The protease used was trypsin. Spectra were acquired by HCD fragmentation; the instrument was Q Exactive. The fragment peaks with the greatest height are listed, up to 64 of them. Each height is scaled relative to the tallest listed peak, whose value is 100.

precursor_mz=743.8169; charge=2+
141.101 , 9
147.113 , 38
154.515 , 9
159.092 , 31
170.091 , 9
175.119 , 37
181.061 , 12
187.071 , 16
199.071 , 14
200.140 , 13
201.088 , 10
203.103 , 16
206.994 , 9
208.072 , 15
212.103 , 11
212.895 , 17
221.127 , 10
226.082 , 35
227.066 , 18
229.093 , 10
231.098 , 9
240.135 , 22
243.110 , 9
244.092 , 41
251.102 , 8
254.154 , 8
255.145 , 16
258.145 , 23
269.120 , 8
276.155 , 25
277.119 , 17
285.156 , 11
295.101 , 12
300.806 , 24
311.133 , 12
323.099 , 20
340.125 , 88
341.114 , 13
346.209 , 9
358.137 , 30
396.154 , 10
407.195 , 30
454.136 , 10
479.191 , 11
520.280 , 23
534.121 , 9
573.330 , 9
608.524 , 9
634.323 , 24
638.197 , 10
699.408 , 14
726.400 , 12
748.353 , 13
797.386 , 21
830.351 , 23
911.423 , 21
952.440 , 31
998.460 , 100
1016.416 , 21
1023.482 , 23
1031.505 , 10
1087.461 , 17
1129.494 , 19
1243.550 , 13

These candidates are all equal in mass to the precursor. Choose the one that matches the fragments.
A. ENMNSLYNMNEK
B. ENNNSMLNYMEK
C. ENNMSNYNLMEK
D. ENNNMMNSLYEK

It is C, ENNMSNYNLMEK. Matches among the b and y ions: 6 for A, 8 for B, 12 for C and 6 for D.

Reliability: 0.99
Fragment ions: {"y1": 147.113, "y2": 276.155, "y3": 407.195, "y4": 520.280, "y5": 634.323, "y6": 797.386, "y7": 911.423, "y8": 998.460, "y9": 1129.494, "y10": 1243.550, "b2": 244.092, "b3": 358.137, "y2-H2O": 258.145, "b2-H2O": 226.082, "b2-NH3": 227.066, "b3-H2O": 340.125, "int. NN": 229.093, "int. SNYN": 479.191}